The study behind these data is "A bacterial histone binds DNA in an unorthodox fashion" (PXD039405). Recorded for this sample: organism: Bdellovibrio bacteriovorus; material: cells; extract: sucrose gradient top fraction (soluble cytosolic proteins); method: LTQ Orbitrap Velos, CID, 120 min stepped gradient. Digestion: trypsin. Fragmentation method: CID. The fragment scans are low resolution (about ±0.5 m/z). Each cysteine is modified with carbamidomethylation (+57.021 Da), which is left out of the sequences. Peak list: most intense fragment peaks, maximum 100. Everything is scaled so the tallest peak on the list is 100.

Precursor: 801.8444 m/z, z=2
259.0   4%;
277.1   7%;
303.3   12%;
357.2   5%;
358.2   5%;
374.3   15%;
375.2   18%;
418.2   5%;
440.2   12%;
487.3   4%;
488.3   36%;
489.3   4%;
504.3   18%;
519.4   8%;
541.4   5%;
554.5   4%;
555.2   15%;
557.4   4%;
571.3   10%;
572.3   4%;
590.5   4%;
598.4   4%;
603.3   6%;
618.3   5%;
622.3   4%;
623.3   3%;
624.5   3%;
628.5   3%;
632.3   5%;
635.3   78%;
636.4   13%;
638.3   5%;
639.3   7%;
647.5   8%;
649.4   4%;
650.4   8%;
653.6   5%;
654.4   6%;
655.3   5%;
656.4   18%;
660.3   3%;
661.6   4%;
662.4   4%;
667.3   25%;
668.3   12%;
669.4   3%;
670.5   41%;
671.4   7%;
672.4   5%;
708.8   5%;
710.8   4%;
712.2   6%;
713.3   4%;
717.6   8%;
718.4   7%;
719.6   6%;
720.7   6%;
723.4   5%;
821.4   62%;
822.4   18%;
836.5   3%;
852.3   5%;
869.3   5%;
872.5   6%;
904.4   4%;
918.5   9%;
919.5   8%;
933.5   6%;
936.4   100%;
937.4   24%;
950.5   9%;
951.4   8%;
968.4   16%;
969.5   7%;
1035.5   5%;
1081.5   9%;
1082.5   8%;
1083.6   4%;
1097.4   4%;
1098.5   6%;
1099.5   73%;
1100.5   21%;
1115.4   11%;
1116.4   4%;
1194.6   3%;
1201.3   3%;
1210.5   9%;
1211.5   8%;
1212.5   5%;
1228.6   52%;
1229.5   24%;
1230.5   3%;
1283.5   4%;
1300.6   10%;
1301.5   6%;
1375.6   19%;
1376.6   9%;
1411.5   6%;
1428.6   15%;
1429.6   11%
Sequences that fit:
1) NLM[Oxidation]EYDSVM[Oxidation]NAQR, probability 99%
Mods: oxidation on M3 and oxidation on M9 | Error: -4.5 ppm | Share of listed intensity explained: 70% | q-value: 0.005 | Protein match: Protein translocase subunit SecA (secA, Q6MR29) | Protein positions: 631-643 | Measured neutral mass: 1601.674 Da | Stretches of unproven order: N1-L2
Matched peaks: 303.3 y2, 358.2 b3-NH3, 374.3 y3, 375.2 b3, 487.3 b4-NH3, 488.3 y4, 489.3 y4 13C, 504.3 b4, 618.3 y5-NH3, 635.3 y5, 636.4 y5 13C, 639.3 a5, 649.4 b5-H2O, 650.4 b5-NH3, 667.3 b5, 668.3 b5 13C, 821.4 y7, 822.4 y7 13C, 852.3 b7-NH3, 869.3 b7, 918.5 y8-H2O, 936.4 y8, 937.4 y8 13C, 950.5 b8-H2O, 968.4 b8, 969.5 b8 13C, 1081.5 y9-H2O, 1097.4 b9-H2O, 1098.5 b9-NH3, 1099.5 y9, 1100.5 y9 13C, 1115.4 b9, 1116.4 b9 13C, 1210.5 y10-H2O, 1228.6 y10, 1229.5 b10, 1230.5 b10 13C, 1283.5 b11-NH3, 1300.6 b11, 1301.5 b11 13C, 1375.6 y11, 1376.6 y11 13C, 1411.5 b12-NH3, 1428.6 b12, 1429.6 b12 13C